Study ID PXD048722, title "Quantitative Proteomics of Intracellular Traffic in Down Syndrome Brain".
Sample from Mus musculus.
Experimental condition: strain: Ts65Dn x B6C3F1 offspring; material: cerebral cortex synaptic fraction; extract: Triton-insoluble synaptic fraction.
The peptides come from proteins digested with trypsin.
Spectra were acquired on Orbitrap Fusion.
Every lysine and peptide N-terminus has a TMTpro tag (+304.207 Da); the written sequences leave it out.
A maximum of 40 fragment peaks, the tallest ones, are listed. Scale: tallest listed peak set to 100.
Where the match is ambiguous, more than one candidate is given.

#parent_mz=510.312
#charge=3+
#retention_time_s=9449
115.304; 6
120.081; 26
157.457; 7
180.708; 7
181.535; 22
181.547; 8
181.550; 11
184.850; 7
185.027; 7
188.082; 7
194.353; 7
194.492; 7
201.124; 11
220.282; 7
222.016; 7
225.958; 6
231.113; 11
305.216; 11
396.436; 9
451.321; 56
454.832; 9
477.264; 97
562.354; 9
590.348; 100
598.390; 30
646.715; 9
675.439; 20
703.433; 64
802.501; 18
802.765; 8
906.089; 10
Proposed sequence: GDLIVEFK - 99%
Modifications: only the fixed ones
Elemental formula: C59[13C]14H119N11[15N]4O19
Share of listed intensity explained: 70%
Backbone bonds with an ion: 6 of 7
Protein: DnaJ homolog subfamily B member 5 (Dnajb5, O89114)
Protein positions: 319-326
Precursor neutral mass: 1527.914 Da
Identified fragments:
  590.35 b3
  477.26 b2
  703.43 b4
  451.32 y1
  598.39 y2
  120.08 immonium F
  675.44 a4
  802.50 b5
  305.22 tag ion
  562.35 a3